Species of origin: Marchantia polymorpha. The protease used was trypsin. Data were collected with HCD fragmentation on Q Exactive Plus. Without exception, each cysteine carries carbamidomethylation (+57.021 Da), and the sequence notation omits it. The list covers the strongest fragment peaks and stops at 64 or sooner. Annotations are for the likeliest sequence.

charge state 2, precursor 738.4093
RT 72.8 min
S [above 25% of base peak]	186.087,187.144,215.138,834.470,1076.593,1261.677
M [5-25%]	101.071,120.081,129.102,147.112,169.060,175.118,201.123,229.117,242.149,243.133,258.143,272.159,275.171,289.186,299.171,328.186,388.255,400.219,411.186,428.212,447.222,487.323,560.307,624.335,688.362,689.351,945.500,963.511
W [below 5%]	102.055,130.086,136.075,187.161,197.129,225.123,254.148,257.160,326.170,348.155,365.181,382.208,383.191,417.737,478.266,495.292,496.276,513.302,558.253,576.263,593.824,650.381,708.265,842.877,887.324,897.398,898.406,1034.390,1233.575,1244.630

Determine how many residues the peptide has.
13 residues.

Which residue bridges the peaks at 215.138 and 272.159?
The residue mass of glycine (G) is 57.021, which matches the gap of 57.021.

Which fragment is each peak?
147.112 (y1); 275.171 (y2); 388.255 (y3); 487.323 (y4); 650.381 (y5); 834.470 (y7); 417.737 (y7++); 963.511 (y8); 1076.593 (y9); 1261.677 (y11); 215.138 (b2); 272.159 (b3); 400.219 (b4); 513.302 (b5); 129.102 (y1-H2O); 130.086 (y1-NH3); 257.160 (y2-H2O); 258.143 (y2-NH3); 945.500 (y8-H2O); 593.824 (y10-H2O++); 197.129 (b2-H2O); 254.148 (b3-H2O); 382.208 (b4-H2O); 383.191 (b4-NH3); 495.292 (b5-H2O); 496.276 (b5-NH3); 624.335 (b6-H2O); 187.144 (a2); 186.087 (internal GQ); 225.123 (internal LE-H2O); 242.149 (internal QL); 243.133 (internal LE); 299.171 (internal IGQ); 348.155 (internal PSY); 428.212 (internal GQLE); 447.222 (internal PSYV); 560.307 (internal PSYVI); 688.362 (internal PSYVIQ); 101.071 (immonium Q); 102.055 (immonium E); 136.075 (immonium Y)

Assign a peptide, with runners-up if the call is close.
1. TIGQLEPSYVIQK - high, 99%

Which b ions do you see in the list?
b2, b3, b4 and b5.

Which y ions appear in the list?
y1, y2, y3, y4, y5, y7, y8, y9 and y11.

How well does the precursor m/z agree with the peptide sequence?
Calculated m/z: 738.4088; error: +0.6 ppm.

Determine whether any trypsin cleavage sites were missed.
Missed cleavages: none.